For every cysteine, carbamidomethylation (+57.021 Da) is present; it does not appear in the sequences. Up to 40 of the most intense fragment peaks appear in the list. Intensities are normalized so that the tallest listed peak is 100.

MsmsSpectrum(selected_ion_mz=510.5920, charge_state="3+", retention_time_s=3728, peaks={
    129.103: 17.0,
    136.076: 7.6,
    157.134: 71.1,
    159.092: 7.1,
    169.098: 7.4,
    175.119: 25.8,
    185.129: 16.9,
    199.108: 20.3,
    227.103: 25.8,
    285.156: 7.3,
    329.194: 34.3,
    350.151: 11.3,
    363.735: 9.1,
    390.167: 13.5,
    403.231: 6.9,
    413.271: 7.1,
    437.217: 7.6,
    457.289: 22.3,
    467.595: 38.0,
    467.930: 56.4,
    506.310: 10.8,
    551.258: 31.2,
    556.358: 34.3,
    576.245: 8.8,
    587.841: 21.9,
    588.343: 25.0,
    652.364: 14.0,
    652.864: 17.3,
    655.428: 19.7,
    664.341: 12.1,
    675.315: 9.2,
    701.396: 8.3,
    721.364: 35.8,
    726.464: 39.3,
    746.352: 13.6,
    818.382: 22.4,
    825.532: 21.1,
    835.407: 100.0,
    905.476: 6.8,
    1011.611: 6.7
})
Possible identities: not identified
Neutral mass: 1528.754 Da

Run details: Source species: Moorella thermoacetica ATCC 39073. Proteins were digested with trypsin. Instrument: Orbitrap Fusion Lumos, HCD.